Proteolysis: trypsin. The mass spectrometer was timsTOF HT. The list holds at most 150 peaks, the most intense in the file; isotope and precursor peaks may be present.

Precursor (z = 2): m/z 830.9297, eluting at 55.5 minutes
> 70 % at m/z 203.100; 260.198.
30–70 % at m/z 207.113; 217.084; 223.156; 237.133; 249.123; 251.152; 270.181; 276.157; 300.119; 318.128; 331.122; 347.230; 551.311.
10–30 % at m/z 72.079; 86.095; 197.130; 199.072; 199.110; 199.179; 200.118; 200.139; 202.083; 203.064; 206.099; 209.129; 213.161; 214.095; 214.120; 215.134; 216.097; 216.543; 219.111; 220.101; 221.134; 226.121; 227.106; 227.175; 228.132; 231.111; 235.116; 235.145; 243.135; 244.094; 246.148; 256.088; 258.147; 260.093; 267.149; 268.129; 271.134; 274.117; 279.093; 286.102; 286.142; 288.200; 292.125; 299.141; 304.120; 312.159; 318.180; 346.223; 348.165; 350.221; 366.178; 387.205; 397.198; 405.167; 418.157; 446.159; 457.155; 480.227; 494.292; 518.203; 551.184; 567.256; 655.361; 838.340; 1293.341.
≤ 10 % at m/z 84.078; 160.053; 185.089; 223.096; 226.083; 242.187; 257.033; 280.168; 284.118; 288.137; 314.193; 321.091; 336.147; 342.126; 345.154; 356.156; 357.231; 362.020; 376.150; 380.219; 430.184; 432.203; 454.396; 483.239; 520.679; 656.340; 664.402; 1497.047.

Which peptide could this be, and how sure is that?
TTDSNEVHILGFSIK
Estimated probability: 99%

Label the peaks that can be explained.
260.198 [y2], 347.230 [y3], 494.292 [y4], 551.311 [y5], 664.402 [y6], 203.100 [b2], 318.128 [b3], 405.167 [b4], 242.187 [y2-H2O], 185.089 [b2-H2O], 300.119 [b3-H2O], 318.180 [internal-LGF], 331.122 [internal-SNE], 348.165 [internal-EVH-H2O], 366.178 [internal-EVH], 418.157 [internal-TDSN], 72.079 [V immonium], 86.095 [L/I immonium]

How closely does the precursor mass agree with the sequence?
theoretical_mz=830.9307; error=-1.2 ppm.

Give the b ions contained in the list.
b2, b3 and b4.

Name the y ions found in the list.
y2, y3, y4, y5 and y6.

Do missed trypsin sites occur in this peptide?
Zero missed sites.